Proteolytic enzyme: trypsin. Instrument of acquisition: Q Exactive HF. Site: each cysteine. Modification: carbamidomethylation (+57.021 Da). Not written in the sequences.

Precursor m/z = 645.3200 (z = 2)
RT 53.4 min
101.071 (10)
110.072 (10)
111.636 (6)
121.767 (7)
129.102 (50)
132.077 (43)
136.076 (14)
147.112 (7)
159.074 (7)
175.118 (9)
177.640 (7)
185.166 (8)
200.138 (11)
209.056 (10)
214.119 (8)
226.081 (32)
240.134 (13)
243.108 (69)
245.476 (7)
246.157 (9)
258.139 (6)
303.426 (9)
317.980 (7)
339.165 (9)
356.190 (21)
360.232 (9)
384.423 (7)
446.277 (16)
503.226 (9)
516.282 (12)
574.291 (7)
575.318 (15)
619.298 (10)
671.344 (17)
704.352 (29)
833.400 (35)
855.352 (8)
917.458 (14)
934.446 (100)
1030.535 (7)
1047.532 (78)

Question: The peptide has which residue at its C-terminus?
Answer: That is arginine (R).

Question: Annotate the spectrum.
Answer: 175.118 y1 +R; 446.277 y4 +ALS; 575.318 y5 +E; 704.352 y6 +E; 833.400 y7 +E; 934.446 y8 +T; 1047.532 y9 +L; 243.108 b2 +NQ; 356.190 b3 +L; 226.081 b2-NH3; 339.165 b3-NH3; 101.071 immonium Q

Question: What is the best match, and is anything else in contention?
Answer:
1. NQLTEEEALSR (confident, 99%)